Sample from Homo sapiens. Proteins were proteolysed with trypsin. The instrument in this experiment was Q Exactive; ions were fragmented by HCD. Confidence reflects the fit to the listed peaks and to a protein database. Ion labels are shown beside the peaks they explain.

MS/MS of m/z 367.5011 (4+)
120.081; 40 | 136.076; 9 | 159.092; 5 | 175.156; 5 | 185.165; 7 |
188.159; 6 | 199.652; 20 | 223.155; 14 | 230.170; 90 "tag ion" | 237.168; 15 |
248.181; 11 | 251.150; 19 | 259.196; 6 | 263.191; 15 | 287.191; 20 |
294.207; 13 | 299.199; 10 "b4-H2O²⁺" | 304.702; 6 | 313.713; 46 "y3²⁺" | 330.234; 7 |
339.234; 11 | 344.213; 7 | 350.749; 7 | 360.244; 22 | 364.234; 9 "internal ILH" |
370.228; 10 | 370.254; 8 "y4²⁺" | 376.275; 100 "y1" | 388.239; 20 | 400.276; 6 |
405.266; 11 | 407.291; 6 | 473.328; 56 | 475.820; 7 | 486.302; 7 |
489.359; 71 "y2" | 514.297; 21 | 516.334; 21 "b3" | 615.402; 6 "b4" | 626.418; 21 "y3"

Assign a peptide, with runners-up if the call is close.
GTK(tmt)VILHLK(tmt) (confidence 99%)